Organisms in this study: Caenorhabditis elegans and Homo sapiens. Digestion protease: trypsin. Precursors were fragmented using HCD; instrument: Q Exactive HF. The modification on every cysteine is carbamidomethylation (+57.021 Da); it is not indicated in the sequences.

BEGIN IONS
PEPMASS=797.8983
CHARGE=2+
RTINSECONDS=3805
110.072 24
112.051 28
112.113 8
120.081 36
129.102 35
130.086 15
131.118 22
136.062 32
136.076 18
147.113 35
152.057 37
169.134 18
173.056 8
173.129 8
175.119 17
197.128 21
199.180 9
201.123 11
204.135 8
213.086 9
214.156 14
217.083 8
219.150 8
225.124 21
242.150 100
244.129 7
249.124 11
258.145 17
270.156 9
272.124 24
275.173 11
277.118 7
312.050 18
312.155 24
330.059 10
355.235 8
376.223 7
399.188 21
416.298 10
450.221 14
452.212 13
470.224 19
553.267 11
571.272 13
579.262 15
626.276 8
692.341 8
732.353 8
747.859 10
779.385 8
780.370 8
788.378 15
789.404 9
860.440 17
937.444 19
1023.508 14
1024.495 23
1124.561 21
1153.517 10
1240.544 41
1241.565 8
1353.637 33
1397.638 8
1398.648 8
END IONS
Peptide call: IQISESGSTIESSEK, probability 99%
Modified residues: none | Chemical formula: C65H111N17O29 | Mass error: +5.4 ppm | Matched intensity: 38% | Bond coverage: 9 of 14 | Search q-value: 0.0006 | From protein: UNC93-like protein MFSD11 (CELE_F31D5.2, Q19932) | Location: 447-461 | Organism: Caenorhabditis elegans | Measured neutral mass: 1593.782 Da
Assigned peaks: 242.150 (b2), 1240.544 (y12), 129.102 (y1-H2O), 147.113 (y1), 1353.637 (y13), 1024.495 (y10), 225.124 (b2-NH3), 937.444 (y9), 258.145 (y2-H2O), 130.086 (y1-NH3), 579.262 (y5), 450.221 (y4), 214.156 (a2), 1153.517 (y11), 355.235 (b3), 692.341 (y6), 732.353 (y14-H2O++)